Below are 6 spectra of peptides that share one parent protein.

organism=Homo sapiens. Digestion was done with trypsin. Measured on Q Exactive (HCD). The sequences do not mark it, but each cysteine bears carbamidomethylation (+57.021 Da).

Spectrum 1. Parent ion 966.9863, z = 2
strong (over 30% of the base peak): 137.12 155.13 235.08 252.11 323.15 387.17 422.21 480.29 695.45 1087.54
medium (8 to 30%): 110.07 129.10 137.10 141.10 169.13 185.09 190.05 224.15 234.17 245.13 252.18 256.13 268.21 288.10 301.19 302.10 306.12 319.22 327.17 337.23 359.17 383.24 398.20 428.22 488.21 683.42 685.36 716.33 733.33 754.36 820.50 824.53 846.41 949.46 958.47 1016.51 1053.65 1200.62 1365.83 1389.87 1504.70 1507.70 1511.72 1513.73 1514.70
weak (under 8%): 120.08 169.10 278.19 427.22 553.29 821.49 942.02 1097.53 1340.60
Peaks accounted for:
mz,ion
155.13,y1
268.21,y2
383.24,y3
685.36,y6
1016.51,y9
1087.54,y10
1200.62,y11
1511.72,y14
252.11,b2
323.15,b3
422.21,b4
733.33,b7
846.41,b8
137.12,y1-H2O
235.08,b2-NH3
306.12,b3-NH3
958.47,prec-NH3²⁺
110.07,imm. H
Candidates:
1. NHAVSSHIASMLSSQDLK(+8) [0.99]

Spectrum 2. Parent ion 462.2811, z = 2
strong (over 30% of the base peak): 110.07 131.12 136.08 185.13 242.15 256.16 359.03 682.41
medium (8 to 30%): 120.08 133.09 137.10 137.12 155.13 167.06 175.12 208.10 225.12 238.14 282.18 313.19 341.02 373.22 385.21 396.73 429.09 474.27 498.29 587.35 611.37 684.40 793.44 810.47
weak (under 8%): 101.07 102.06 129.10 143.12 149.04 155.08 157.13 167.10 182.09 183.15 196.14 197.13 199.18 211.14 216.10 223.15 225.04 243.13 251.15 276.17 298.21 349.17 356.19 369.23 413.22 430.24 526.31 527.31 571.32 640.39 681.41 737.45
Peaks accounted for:
mz,ion
185.13,y1
256.16,y2
385.21,y3
498.29,y4
611.37,y5
682.41,y6
810.47,y7
242.15,b2
313.19,b3
793.44,y7-NH3
396.73,y7-H2O²⁺
225.12,b2-NH3
298.21,internal-ALL
101.07,imm. Q
102.06,imm. E
Candidates:
1. LQALLEAR(+10) [0.99]

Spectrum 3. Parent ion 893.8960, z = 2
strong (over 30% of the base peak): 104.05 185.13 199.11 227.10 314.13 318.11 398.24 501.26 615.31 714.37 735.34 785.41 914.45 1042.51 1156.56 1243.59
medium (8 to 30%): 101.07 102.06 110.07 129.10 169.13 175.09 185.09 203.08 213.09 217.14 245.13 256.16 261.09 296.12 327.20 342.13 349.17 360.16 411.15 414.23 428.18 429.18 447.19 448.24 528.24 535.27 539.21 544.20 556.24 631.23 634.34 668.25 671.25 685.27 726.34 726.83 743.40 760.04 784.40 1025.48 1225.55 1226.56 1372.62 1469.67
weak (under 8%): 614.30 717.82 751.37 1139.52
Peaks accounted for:
mz,ion
185.13,y1
256.16,y2
327.20,y3
414.23,y4
501.26,y5
615.31,y6
714.37,y7
785.41,y8
914.45,y9
1042.51,y10
1156.56,y11
1243.59,y12
1372.62,y13
1469.67,y14
735.34,y14²⁺
203.08,b2
318.11,b3
544.20,b5
631.23,b6
1025.48,y10-NH3
1139.52,y11-NH3
1226.56,y12-NH3
726.34,y14-H2O²⁺
726.83,y14-NH3²⁺
175.09,a2
185.09,internal-DP-CO
199.11,internal-PE-CO
213.09,internal-DP
227.10,internal-PE
296.12,internal-PES-H2O
314.13,internal-PES
342.13,internal-DPE
428.18,internal-PESN
556.24,internal-PESNQ
685.27,internal-PESNQE
101.07,imm. Q
102.06,imm. E
104.05,imm. M
Candidates:
1. MADPESNQEAVNSSAAR(+10) [0.99]

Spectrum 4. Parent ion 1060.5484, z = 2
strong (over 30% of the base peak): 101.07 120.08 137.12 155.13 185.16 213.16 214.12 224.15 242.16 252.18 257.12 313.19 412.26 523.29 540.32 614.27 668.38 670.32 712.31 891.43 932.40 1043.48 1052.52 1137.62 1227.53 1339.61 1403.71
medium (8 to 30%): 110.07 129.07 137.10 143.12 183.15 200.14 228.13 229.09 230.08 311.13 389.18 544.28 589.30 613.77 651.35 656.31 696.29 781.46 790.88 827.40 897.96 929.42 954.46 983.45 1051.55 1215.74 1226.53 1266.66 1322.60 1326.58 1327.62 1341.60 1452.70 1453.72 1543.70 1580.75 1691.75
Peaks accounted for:
mz,ion
155.13,y1
242.16,y2
313.19,y3
412.26,y4
540.32,y5
668.38,y6
781.46,y7
1137.62,y10
1266.66,y11
1403.71,y12
954.46,y16²⁺
213.16,b2
589.30,b5
983.45,b8
1226.53,b10
613.77,b10²⁺
1339.61,b11
670.32,b11²⁺
1452.70,b12
1580.75,b13
790.88,b13²⁺
137.12,y1-H2O
224.15,y2-H2O
523.29,y5-NH3
651.35,y6-NH3
1322.60,b11-NH3
185.16,a2
1051.55,prec-H2O²⁺
200.14,internal-NL-CO
228.13,internal-NL
230.08,internal-DN
257.12,internal-QQ
101.07,imm. Q
110.07,imm. H
120.08,imm. F
1227.53,b10 13C
Candidates:
1. LVDNFQHEENLLQQVASK(+8) [0.99]

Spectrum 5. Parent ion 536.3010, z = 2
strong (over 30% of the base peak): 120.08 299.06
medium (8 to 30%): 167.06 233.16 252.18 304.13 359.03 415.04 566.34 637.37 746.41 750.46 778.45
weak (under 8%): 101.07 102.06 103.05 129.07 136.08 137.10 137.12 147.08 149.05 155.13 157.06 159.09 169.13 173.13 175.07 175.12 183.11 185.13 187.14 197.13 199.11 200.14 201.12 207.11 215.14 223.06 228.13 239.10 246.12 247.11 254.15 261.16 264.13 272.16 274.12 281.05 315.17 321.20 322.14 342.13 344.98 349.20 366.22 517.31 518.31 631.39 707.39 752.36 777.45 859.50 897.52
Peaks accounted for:
mz,ion
155.13,y1
252.18,y2
366.22,y3
566.34,y5
637.37,y6
750.46,y7
897.52,y8
175.07,b2
322.14,b3
137.12,y1-H2O
349.20,y3-NH3
157.06,b2-H2O
304.13,b3-H2O
147.08,a2
173.13,internal-SL-CO
183.11,internal-SL-H2O
185.13,internal-LA
200.14,internal-LN-CO
201.12,internal-SL
228.13,internal-LN
233.16,internal-FL-CO
254.15,internal-LAS-H2O
261.16,internal-FL
272.16,internal-LAS
315.17,internal-SLN
120.08,imm. F
Candidates:
1. SSFLASLNPK(+8) [0.99]

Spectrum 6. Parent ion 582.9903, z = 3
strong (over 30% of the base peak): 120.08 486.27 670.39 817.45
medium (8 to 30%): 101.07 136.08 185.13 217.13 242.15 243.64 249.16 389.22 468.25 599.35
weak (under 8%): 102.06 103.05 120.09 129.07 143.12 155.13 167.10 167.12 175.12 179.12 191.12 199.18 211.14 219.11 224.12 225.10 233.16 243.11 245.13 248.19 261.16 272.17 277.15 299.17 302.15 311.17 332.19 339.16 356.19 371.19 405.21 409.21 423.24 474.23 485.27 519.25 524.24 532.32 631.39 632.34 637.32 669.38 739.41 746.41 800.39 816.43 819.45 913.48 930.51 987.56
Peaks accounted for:
mz,ion
185.13,y1
242.15,y2
389.22,y3
486.27,y4
243.64,y4²⁺
599.35,y5
670.39,y6
817.45,y7
987.56,y9
277.15,b2
405.21,b3
519.25,b4
632.34,b5
930.51,b8
167.12,y1-H2O
800.39,b7-NH3
913.48,b8-NH3
249.16,a2
191.12,internal-FA-CO
211.14,internal-LP
217.13,internal-PF-CO
219.11,internal-FA
233.16,internal-LF-CO
243.11,internal-QN
245.13,internal-PF
261.16,internal-LF
299.17,internal-LQG
302.15,internal-PFG
356.19,internal-IQN
101.07,imm. Q
120.08,imm. F
136.08,imm. Y
Candidates:
1. YIQNLQGLFALPFGR(+10) [0.99]

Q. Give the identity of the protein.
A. E3 ubiquitin-protein ligase TRIP12 (TRIP12, Q14669).